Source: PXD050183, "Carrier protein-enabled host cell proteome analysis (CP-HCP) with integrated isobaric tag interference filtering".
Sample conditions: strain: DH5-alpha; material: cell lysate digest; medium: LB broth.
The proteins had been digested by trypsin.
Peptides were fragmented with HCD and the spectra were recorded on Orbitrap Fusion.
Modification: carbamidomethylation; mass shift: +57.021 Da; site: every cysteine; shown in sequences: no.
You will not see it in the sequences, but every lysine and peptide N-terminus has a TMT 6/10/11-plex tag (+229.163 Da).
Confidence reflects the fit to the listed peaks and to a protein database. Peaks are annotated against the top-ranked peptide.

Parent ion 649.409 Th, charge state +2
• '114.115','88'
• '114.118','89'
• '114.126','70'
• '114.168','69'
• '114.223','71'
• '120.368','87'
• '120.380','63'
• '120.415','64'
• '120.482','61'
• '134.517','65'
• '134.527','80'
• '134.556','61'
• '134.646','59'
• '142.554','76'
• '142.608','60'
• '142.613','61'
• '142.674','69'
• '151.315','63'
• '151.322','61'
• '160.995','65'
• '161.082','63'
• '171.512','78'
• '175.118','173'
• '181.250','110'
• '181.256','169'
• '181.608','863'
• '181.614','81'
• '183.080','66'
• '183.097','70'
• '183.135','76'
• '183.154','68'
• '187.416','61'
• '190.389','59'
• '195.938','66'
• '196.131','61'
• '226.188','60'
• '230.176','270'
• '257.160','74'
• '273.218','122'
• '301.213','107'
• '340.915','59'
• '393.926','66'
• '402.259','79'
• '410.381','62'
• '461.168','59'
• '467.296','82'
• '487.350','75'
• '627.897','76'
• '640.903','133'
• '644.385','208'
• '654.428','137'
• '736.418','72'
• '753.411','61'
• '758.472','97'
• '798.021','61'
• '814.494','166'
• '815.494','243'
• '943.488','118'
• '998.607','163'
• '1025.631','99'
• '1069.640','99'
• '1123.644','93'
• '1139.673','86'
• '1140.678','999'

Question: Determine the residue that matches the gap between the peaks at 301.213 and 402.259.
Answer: The two peaks differ by 101.046; this matches threonine (T), residue mass 101.048.

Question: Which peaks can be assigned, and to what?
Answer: {"y1": 175.12, "y2-17": 257.16, "a1": 273.22, "b1": 301.21, "b2": 402.26, "y4-17": 467.30, "a3": 487.35, "p-17^2": 640.90, "b4": 644.39, "y6": 654.43, "b6": 814.49}

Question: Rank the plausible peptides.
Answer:
- ATIELGPLVR (confident, 99%)

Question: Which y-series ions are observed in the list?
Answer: y1 and y6.

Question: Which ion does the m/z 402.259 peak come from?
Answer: At m/z 402.259: b2, corresponding to the first 2 residues (AT), charge 1+.